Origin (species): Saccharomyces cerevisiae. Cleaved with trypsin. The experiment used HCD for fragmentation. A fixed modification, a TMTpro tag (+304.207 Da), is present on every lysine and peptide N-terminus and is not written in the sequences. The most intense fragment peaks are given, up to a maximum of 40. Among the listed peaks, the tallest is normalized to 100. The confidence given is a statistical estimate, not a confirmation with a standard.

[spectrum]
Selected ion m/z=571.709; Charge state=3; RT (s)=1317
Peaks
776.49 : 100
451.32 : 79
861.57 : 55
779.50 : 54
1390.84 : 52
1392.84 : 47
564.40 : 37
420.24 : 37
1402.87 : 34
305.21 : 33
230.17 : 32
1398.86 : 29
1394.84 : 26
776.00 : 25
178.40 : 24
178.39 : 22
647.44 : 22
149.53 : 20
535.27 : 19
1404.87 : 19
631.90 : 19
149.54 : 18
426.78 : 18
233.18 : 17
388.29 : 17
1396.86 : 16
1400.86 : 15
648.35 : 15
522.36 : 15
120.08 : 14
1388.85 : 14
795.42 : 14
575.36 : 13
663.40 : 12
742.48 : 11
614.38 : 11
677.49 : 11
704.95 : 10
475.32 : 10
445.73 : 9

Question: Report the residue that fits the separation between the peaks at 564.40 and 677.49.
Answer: The residue mass of leucine or isoleucine (L/I) is 113.08, which matches the gap of 113.09.

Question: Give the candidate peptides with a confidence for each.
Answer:
1) DKPSLLK	very strong, 99%

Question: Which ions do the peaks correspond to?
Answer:
451.32,y1 +K
564.40,y2 +L
677.49,y3 +L
861.57,y5 +PS
647.44,y6++ +K
420.24,b1 +D
426.78,b2++ +K
575.36,b5++ +PSL
631.90,b6++ +L
305.21,whole tag

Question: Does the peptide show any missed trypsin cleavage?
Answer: It has none.

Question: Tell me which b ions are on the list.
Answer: b1, b2, b5 and b6.

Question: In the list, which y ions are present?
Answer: y1, y2, y3, y5 and y6.